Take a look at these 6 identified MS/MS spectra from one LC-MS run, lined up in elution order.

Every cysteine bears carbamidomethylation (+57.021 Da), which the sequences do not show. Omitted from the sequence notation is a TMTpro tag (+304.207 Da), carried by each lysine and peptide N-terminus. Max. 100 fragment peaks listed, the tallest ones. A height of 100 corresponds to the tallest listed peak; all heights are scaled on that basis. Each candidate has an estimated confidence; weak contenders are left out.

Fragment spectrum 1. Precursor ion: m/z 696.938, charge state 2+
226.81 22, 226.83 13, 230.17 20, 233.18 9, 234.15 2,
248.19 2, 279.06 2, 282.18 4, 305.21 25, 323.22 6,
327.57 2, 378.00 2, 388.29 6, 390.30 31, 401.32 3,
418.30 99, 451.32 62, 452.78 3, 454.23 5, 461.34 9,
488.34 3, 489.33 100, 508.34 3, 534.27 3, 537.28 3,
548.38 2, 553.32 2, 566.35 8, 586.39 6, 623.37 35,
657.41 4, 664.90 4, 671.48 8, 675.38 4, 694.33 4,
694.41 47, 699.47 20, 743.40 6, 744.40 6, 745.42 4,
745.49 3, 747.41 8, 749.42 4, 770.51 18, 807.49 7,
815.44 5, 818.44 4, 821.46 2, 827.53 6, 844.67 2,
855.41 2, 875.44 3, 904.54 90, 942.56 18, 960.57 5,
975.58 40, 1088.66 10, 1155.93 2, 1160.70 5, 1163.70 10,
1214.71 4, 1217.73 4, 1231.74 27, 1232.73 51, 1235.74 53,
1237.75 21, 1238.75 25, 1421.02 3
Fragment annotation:
y1: 451.32
y2: 566.35
y3: 623.37
y4: 694.41
y5: 807.49
y6: 904.54
y6 2+: 452.78
y7: 975.58
b1: 418.30
b2: 489.33
b3: 586.39
b4: 699.47
b5: 770.51
b6: 827.53
b7: 942.56
a1: 390.30
a2: 461.34
a4: 671.48
int(API): 282.18
int(PIAGD): 454.23
whole tag: 305.21
Hits: {"LAPIAGDK": 0.99}
Calculated monoisotopic mass: 1391.8633 Da; Observed mass: 1391.861 Da

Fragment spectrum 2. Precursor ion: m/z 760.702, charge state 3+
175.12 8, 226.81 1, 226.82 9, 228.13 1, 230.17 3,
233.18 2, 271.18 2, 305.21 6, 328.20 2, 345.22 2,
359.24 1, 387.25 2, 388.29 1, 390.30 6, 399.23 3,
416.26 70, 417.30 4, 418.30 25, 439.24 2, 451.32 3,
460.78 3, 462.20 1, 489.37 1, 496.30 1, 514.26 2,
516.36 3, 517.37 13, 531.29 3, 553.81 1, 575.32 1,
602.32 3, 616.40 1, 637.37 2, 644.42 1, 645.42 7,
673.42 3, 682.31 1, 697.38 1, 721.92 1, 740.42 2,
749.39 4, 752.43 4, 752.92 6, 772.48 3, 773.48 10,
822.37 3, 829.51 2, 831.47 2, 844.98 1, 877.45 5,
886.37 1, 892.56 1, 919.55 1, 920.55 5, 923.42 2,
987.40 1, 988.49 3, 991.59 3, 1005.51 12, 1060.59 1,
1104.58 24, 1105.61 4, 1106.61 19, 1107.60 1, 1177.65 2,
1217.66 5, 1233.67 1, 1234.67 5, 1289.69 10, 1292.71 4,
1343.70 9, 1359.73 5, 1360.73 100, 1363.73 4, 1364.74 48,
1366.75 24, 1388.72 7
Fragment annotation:
y1: 175.12
y5: 682.31
y7: 886.37
y8: 987.40
b1: 418.30
b3: 616.40
b4: 673.42
b5: 772.48
b6: 829.51
b8: 1107.60
y7-CH4SO: 822.37
y8-CH4SO: 923.42
a1: 390.30
whole tag: 305.21
Hits: {"LPTGVGYDWTGM(+15.99)SYQER": 0.90}
Calculated monoisotopic mass: 2279.0853 Da; Observed mass: 2279.084 Da
Another precursor seems to contribute: LVQQFADAGIR/2 at m/z 761.44, with y3 345.22, y4 416.26, b2 517.37, y5 531.29, y6 602.32, b3 645.42, y7 749.39, b4 773.48, y8 877.45, b5 920.55, b6 991.59, y9 1005.51, y10 1104.58, b7 1106.61, b8 1177.65, b9 1234.67

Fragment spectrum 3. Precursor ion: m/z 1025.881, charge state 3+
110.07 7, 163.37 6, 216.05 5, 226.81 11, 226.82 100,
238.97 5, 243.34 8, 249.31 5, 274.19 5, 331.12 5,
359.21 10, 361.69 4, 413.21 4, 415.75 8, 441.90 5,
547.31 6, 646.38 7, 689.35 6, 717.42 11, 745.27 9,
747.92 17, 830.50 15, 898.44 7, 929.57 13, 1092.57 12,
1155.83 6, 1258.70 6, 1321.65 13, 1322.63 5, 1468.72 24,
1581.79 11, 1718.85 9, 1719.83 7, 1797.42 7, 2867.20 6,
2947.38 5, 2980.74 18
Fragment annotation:
y10: 1092.57
y12: 1321.65
y13: 1468.72
y14: 1581.79
y15: 1718.85
b2: 547.31
b3: 646.38
b4: 717.42
b5: 830.50
b6: 929.57
b9: 1258.70
b11 2+: 747.92
int(NDT): 331.12
int(ANNI): 413.21
H immonium: 110.07
Hits: {"NQVALVSQNVHLFNDTVANNIAYAR": 0.90}
Calculated monoisotopic mass: 3074.6222 Da; Observed mass: 3074.621 Da

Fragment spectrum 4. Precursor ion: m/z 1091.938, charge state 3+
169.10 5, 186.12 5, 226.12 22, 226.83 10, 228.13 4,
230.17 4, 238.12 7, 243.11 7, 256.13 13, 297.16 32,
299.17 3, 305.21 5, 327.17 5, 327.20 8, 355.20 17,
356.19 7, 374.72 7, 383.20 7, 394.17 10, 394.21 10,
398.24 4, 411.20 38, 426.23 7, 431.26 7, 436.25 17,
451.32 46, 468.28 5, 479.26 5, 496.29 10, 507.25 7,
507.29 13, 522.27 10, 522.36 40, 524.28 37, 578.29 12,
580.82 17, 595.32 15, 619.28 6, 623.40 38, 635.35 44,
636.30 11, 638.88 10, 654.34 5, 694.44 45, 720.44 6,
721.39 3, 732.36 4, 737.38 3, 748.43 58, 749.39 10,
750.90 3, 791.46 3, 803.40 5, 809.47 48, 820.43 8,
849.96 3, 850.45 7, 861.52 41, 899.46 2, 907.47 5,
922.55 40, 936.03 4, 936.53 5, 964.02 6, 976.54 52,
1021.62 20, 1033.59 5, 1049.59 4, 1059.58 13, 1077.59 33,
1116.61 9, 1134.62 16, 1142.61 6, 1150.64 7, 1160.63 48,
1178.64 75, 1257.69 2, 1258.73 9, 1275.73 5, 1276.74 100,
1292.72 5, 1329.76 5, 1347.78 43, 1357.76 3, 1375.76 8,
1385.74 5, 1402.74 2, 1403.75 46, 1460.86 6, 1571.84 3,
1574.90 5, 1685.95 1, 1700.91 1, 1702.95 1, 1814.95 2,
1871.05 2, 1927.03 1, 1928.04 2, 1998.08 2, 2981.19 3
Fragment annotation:
y1: 451.32
y2: 522.36
y3: 623.40
y4: 694.44
y5: 809.47
y6: 922.55
y7: 1021.62
y10: 1276.74
y10 2+: 638.88
y11: 1347.78
y12: 1460.86
y13: 1574.90
y16: 1871.05
y16 2+: 936.03
b1: 436.25
b2: 507.29
b3: 635.35
b4: 748.43
b5: 861.52
b6: 976.54
b7: 1077.59
b8: 1178.64
b10: 1403.75
b12: 1571.84
b15: 1927.03
b16: 1998.08
y5-H2O: 791.46
y10-H2O: 1258.73
y11-H2O: 1329.76
y14-NH3: 1685.95
y24-NH3 2+: 1375.76
b7-H2O: 1059.58
b8-H2O: 1160.63
b9-H2O: 1257.69
b10-H2O: 1385.74
a4: 720.44
a7: 1049.59
a8: 1150.64
int(PA): 169.10
int(PQ): 226.12
int(NI): 228.13
int(APS-H2O): 238.12
int(QN): 243.11
int(APS): 256.13
int(QPA): 297.16
int(NIA): 299.17
int(TPQ): 327.17
int(PSAV): 355.20
int(QNI): 356.19
int(PQPA): 394.21
int(PAQN): 411.20
int(PSAVI): 468.28
int(PQPAQ): 522.27
int(PAQNI): 524.28
int(PAQNIA): 595.32
whole tag: 305.21
y16 2+ isotope: 936.53
b15 isotope: 1928.04
Hits: {"MAQILDTTPQPAQNIAPSAVIDATAK": 0.99}
Calculated monoisotopic mass: 3272.7936 Da; Observed mass: 3272.792 Da

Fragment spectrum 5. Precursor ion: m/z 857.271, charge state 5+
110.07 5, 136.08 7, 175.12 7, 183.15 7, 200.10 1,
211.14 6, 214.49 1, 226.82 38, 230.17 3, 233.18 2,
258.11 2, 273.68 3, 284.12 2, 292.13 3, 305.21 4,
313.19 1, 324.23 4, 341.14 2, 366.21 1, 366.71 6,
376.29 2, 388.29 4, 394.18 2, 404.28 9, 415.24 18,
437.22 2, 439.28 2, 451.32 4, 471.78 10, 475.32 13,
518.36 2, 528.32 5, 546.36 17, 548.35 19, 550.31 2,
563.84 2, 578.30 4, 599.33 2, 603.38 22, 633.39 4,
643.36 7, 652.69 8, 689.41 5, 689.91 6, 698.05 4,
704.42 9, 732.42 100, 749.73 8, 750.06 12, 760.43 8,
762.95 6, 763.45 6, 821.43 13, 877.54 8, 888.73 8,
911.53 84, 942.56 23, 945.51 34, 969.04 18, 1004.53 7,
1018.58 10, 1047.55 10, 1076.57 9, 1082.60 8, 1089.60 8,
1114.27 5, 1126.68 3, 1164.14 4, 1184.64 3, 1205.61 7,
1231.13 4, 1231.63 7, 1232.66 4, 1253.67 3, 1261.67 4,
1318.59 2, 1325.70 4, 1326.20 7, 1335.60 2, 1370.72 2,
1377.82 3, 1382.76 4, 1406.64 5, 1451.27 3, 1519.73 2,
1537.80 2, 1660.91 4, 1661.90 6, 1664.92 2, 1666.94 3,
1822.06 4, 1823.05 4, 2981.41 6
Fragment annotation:
y1: 175.12
y4: 548.35
y8: 945.51
y9: 1377.82
y9 2+: 689.41
y10 2+: 762.95
y13: 1822.06
y13 2+: 911.53
y14 2+: 969.04
y15 2+: 1018.58
y16 2+: 1082.60
y17 2+: 1164.14
y18 2+: 1232.66
y20 2+: 1325.70
y25 3+: 1076.57
y26 3+: 1114.27
b1: 404.28
b2: 475.32
b3: 546.36
b4: 603.38
b5: 732.42
b7: 942.56
b9: 1126.68
b12 2+: 760.43
b16 3+: 652.69
b18 3+: 749.73
b20 2+: 1231.13
b23-H2O 2+: 1370.72
b25-NH3 2+: 1660.91
a1: 376.29
a3: 518.36
a5: 704.42
int(PL-CO): 183.15
int(AQ): 200.10
int(PL): 211.14
int(AGE): 258.11
int(GEP): 284.12
int(YQ): 292.13
int(LAQ): 313.19
int(PLL): 324.23
int(QQH): 394.18
int(PSLFK): 877.54
H immonium: 110.07
Y immonium: 136.08
whole tag: 305.21
y9 2+ isotope: 689.91
b18 3+ isotope: 750.06
y10 2+ isotope: 763.45
b20 2+ isotope: 1231.63
y20 2+ isotope: 1326.20
y13 isotope: 1823.05
Hits: {"VAAGEPLLAQQHIEGHYQVDPSLFKPNADFLLR": 0.99}
Calculated monoisotopic mass: 4281.3196 Da; Observed mass: 4281.319 Da

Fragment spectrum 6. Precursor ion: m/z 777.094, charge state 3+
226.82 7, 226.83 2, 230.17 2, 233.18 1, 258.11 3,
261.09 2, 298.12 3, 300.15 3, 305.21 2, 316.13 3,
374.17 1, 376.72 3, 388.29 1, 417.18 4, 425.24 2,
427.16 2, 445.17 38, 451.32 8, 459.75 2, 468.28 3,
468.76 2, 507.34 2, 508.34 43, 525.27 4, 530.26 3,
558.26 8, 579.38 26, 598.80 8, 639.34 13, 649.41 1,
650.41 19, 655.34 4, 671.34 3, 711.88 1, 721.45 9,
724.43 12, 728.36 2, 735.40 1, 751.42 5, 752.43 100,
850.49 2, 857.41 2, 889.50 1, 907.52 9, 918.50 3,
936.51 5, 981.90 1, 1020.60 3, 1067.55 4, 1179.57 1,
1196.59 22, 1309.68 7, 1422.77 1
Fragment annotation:
y1: 451.32
y2: 508.34
y3: 579.38
y4: 650.41
y5: 721.45
y6: 850.49
y7: 907.52
y8: 1020.60
b1: 468.28
b3: 639.34
b4: 752.43
b6: 936.51
b7: 1067.55
b8: 1196.59
b9: 1309.68
b10: 1422.77
y7-H2O: 889.50
b4-NH3: 735.40
b6-H2O: 918.50
b8-NH3: 1179.57
a4: 724.43
int(GEA): 258.11
int(ME): 261.09
int(PSM-H2O): 298.12
int(LGE): 300.15
int(PSM): 316.13
int(MEI): 374.17
int(PSME): 445.17
int(PSMEI): 558.26
int(PSMEIL): 671.34
whole tag: 305.21
Hits: {"YNGIPSMEILGEAAAGK": 0.99}
Calculated monoisotopic mass: 2328.2645 Da; Observed mass: 2328.260 Da

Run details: Protein digestion was performed with trypsin. Instrument = Orbitrap Fusion Lumos.